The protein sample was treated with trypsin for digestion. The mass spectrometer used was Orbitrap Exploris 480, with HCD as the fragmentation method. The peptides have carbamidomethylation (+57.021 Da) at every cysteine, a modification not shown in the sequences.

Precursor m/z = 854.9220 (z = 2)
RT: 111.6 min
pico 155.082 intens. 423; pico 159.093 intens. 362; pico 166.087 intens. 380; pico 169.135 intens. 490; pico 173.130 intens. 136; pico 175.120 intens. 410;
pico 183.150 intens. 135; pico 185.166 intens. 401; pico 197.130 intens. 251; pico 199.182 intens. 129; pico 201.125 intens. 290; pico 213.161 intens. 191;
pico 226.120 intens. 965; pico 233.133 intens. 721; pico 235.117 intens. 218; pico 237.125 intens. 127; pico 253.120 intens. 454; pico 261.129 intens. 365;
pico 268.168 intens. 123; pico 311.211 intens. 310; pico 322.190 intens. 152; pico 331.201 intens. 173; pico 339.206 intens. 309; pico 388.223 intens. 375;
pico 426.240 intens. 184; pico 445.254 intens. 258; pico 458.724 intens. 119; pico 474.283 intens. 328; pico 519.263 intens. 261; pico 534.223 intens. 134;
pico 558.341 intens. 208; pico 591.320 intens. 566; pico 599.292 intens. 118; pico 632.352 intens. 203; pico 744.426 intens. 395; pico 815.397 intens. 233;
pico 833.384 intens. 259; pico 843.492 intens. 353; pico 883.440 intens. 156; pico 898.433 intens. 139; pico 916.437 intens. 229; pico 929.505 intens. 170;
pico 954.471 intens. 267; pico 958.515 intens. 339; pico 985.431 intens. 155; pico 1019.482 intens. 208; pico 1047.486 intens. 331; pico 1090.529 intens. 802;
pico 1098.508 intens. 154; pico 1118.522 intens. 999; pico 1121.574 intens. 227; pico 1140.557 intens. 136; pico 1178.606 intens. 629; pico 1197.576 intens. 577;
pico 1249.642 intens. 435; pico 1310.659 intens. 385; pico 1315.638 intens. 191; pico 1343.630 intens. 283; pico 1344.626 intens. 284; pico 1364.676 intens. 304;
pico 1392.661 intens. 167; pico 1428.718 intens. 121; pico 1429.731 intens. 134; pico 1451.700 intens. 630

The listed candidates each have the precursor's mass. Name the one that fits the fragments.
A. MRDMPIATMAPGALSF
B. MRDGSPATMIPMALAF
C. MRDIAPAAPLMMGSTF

Answer: A

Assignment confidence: confident
Identified fragments:
166.087  y_1+
226.120  internal APG
253.120  y_2+
339.206  internal PGAL
426.240  internal PGALS
458.724  b_8++
534.223  b_4+
591.320  y_6+
599.292  b_11-H2O++
815.397  b_7+
898.433  b_8-H2O+
916.437  b_8+
1047.486  b_9+
1090.529  a_10+
1118.522  b_10+
1197.576  b_11-H2O+
1315.638  a_13+
1343.630  b_13+
1344.626  b_13+ 13C